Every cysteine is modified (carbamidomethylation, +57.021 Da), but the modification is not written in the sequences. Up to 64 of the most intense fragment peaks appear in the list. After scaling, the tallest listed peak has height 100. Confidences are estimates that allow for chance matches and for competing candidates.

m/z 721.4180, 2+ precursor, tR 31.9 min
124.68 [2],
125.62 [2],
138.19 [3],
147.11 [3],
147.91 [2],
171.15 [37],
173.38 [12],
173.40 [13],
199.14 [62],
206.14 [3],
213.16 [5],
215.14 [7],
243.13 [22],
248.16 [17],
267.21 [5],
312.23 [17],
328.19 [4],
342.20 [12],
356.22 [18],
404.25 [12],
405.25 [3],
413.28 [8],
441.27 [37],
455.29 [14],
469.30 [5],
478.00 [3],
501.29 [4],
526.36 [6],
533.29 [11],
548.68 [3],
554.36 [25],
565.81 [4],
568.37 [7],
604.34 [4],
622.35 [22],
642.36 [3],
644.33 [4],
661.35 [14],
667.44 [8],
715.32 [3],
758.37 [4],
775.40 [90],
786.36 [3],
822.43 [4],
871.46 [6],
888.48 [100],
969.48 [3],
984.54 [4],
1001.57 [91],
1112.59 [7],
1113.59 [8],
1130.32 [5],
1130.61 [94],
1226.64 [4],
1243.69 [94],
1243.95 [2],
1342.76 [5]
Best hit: VVIELINQEGVTK
Estimated confidence: secure, 99%
Lower-ranked matches: none
Mods: none
Elemental formula: C64H112N16O21
Monoisotopic mass: 1440.8188 Da
Error: +1.8 ppm
Matched intensity: 90%
Bonds covered: 11 of 12
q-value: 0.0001
Source protein: Long-chain-fatty-acid--CoA ligase (FEAC_00250, A0A0D8FY06)
Organism: Ferrimicrobium acidiphilum
Measured neutral mass: 1440.821 Da
Order not shown by the fragments: G10-V11
Peak annotations: {"147.11": "y1", "248.16": "y2", "404.25": "y4", "533.29": "y5", "661.35": "y6", "775.40": "y7", "888.48": "y8", "1001.57": "y9", "501.29": "y9++", "1130.61": "y10", "565.81": "y10++", "1243.69": "y11", "622.35": "y11++", "1342.76": "y12", "199.14": "b2", "312.23": "b3", "441.27": "b4", "554.36": "b5", "667.44": "b6", "644.33": "y6-NH3", "758.37": "y7-NH3", "871.46": "y8-NH3", "984.54": "y9-NH3", "1112.59": "y10-H2O", "1113.59": "y10-NH3", "171.15": "a2", "413.28": "a4", "526.36": "a5", "213.16": "internal VI", "215.14": "internal IE-CO", "243.13": "internal IE", "342.20": "internal VIE", "356.22": "internal IEL", "455.29": "internal VIEL", "469.30": "internal IELI"}

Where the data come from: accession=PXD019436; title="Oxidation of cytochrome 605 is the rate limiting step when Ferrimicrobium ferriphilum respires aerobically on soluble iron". Organism: Ferrimicrobium acidiphilum DSM 19497. The enzyme used for digestion was trypsin. Instrument: Orbitrap Fusion; fragmentation: HCD.